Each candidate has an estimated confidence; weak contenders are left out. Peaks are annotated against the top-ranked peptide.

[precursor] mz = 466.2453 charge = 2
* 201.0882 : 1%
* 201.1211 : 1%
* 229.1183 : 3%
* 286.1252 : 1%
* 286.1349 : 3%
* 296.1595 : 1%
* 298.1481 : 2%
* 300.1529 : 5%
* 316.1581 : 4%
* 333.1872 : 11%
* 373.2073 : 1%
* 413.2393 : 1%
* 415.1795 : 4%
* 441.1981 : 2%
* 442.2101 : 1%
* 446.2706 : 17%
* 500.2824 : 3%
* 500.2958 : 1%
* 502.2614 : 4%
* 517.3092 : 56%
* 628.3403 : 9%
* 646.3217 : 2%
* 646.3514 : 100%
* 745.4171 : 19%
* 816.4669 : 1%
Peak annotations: 201.0882 (internal EA), 201.1211 (internal IS), 229.1183 (internal VE), 286.1349 (b3), 300.1529 (internal AVE), 316.1581 (y3-NH3), 333.1872 (y3), 373.2073 (y7++), 413.2393 (internal VEAI), 415.1795 (b4), 446.2706 (y4), 500.2824 (y5-NH3), 517.3092 (y5), 628.3403 (y6-H2O), 646.3514 (y6), 745.4171 (y7), 816.4669 (y8)
Possible identities: {"DAVEAISAR": 0.99}
Chemical formula: C38H66N12O15
Share of listed intensity explained: 94%
Bond coverage: 6 of 8
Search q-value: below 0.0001
Organism: Caulobacter vibrioides
Stretches of unproven order: S7-R9

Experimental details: Organism: Caulobacter vibrioides NA1000. Sample conditions: strain: NA1000; material: whole cells. Enzyme: trypsin. MS instrument: timsTOF Pro.